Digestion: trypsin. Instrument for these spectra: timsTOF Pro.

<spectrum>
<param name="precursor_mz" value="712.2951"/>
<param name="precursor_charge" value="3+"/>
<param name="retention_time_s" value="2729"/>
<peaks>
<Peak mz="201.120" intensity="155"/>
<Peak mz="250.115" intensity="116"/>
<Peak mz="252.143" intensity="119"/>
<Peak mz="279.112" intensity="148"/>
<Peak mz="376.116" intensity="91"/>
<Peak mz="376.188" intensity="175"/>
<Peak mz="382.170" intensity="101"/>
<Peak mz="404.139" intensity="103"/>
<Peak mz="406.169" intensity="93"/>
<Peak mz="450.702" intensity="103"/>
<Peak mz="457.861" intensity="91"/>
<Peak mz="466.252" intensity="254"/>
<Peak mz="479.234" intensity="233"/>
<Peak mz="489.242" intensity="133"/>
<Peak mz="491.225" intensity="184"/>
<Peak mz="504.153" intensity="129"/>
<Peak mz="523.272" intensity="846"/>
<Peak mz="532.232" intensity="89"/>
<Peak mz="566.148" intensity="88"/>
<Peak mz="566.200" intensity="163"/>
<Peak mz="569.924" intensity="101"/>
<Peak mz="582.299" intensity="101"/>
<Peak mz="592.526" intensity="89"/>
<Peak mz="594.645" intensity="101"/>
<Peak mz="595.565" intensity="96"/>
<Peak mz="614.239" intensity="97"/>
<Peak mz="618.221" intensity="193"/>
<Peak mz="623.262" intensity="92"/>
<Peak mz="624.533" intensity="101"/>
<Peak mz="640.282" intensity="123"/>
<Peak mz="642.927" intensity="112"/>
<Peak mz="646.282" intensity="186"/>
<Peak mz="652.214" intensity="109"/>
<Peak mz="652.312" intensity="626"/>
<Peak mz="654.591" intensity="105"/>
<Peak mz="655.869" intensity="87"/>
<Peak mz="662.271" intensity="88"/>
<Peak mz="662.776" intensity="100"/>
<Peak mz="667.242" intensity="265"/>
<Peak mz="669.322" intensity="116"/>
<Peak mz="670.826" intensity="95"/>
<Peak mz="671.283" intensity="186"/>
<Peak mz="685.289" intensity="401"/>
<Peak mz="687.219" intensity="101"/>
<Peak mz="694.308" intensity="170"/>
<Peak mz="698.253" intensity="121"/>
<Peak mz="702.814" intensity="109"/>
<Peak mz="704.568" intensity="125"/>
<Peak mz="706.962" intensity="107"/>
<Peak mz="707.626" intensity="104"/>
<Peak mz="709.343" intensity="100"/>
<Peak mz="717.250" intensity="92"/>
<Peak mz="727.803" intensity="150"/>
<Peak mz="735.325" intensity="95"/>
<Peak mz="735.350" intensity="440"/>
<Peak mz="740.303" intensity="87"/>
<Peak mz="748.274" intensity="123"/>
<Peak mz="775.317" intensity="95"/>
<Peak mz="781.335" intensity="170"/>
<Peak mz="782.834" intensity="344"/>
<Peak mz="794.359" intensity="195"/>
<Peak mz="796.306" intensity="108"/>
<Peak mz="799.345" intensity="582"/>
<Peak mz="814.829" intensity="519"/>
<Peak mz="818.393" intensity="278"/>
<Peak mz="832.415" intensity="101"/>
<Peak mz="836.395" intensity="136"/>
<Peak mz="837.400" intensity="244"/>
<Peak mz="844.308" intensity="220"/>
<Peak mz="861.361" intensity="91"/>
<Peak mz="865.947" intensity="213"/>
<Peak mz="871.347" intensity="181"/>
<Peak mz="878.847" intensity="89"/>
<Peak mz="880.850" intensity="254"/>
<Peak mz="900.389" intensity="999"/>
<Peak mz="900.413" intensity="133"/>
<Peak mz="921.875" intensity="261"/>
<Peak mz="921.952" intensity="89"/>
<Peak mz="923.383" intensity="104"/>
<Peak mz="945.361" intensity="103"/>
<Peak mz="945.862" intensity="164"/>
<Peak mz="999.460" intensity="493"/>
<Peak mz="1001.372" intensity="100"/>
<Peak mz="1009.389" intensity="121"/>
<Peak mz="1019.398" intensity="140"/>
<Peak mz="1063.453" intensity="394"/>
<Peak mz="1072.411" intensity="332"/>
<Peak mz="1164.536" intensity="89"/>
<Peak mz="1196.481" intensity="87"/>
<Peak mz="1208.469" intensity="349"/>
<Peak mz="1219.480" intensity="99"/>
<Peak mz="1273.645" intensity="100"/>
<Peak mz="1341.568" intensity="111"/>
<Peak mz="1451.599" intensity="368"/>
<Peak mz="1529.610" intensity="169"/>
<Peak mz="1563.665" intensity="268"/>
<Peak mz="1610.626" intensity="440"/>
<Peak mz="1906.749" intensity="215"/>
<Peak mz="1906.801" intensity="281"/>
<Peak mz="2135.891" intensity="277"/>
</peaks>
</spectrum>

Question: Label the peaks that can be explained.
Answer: 201.12: a2, 376.19: b3, 406.17: int. QNY, 450.70: y8++, 466.25: y4, 523.27: y5, 532.23: y9++, 566.20: int. C[Carbamidomethyl]QNY, 652.31: y6, 662.27: y11-NH3++, 662.78: y11-NH3++ isotope, 667.24: b5, 735.35: y7-CH4SO, 781.34: y7-H2O, 782.83: y13-CH4SO++, 799.35: y7, 814.83: y13++, 836.40: y8-CH4SO, 871.35: y14-H2O++, 900.39: y8, 945.36: y15-NH3++, 945.86: y15-NH3++ isotope, 999.46: y9-CH4SO, 1009.39: y16-H2O++, 1063.45: y9, 1072.41: b8, 1451.60: y12-NH3, 1610.63: y13-H2O, 1906.75: y15

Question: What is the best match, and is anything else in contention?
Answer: VEFMC[Carbamidomethyl]QNYYTM[Oxidation]EGGPHR (prob. 0.99)